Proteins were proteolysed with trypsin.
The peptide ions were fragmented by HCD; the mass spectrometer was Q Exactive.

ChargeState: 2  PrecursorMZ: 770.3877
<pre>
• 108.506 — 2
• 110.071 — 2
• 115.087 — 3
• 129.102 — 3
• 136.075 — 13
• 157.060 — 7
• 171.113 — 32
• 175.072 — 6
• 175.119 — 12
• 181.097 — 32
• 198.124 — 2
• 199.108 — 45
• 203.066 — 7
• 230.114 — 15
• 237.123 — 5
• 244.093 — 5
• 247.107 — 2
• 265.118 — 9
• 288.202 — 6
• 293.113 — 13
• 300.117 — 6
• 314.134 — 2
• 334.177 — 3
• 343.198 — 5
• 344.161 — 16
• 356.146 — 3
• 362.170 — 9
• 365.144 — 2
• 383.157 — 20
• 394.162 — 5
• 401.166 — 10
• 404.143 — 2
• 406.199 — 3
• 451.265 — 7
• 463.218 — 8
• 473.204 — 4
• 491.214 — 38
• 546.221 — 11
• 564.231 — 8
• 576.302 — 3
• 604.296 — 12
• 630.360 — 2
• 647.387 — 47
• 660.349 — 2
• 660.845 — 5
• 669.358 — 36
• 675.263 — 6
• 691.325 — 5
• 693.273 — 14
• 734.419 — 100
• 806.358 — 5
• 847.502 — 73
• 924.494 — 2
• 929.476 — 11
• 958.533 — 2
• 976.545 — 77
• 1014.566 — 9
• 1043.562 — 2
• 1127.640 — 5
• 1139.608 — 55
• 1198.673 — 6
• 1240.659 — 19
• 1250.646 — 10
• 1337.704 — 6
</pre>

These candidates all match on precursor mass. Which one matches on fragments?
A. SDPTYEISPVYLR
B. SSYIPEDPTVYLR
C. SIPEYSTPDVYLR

SDPTYEISPVYLR, option A. Compare the matched b and y ions: 17 for A, 4 for B and 3 for C.

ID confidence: 99%
Interpreted peaks: imm. Y 136.075, PT-CO internal 171.113, a2 175.072, y1 175.119, PT-H2O internal 181.097, PT internal 199.108, b2 203.066, TY-CO internal 237.123, TY-H2O internal 247.107, TY internal 265.118, y2 288.202, YE internal 293.113, b3 300.117, DPT internal 314.134, PTY-H2O internal 344.161, PTY internal 362.170, b4-H2O 383.157, TYE internal 394.162, b4 401.166, YEI internal 406.199, y3 451.265, PTYE internal 491.214, b5-H2O 546.221, b5 564.231, PTYEI internal 604.296, y5-NH3 630.360, y5 647.387, y11-H2O^2+ 660.349, y11-NH3^2+ 660.845, y11^2+ 669.358, b6-H2O 675.263, PTYEIS internal 691.325, b6 693.273, y6 734.419, b7 806.358, y7 847.502, y8-H2O 958.533, y8 976.545, y9 1139.608, y10 1240.659, y11 1337.704